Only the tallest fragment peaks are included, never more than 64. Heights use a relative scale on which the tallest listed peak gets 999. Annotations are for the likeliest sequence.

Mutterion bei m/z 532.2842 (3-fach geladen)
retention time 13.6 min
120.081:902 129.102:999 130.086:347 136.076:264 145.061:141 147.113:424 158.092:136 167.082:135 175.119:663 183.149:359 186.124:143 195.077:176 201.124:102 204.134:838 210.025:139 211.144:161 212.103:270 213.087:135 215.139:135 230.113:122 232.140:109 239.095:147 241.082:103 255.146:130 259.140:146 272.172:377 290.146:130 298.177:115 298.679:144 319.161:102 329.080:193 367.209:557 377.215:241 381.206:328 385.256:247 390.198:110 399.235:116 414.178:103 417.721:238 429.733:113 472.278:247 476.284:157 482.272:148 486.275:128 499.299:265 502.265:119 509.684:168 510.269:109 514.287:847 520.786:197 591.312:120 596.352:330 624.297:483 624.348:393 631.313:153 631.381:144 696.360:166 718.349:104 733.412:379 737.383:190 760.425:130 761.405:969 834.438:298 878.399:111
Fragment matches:
y1 +K 147.11
y2 +G 204.13
y3 +D 319.16
y4 +A 390.20
y6 +SF 624.30
y7 +L 737.38
y8 +P 834.44
y8(2+) 417.72
b3 +IER 399.24
b6 +PGA 624.35
b7 +H 761.41
b7(2+) 381.21
b8(2+) +P 429.73
b9(2+) +L 486.28
b13(2+) 696.36
y1-H2O 129.10
y1-NH3 130.09
y2-H2O 186.12
b10-H2O(2+) 520.79
a2 215.14
a6 596.35
a7 733.41
internal PLS 298.18
internal PLSFAD 631.31
imm. F 120.08
Rank 1: IERPGAHPLSFADGK (99%)
Formula: C71H111N21O21; Theoretical neutral mass: 1593.8263 Da; Mass error: +2.8 ppm; Matched intensity: 51%; Bonds covered: 9 of 14; From protein: E3 ubiquitin-protein ligase UHRF2 (UHRF2, Q96PU4); Taxon: Homo sapiens; Precursor neutral mass: 1593.831 Da; Order not fixed by the main ion series: I1-R3, P4-A6, S10-F11

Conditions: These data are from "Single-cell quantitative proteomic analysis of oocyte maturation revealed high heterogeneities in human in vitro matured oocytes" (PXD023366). Sample: Homo sapiens. Sample conditions: material: oocyte (single cell); time: metaphase II; treatment: in vitro maturation. The proteins underwent trypsin digestion. Run on Q Exactive HF, fragmented with HCD.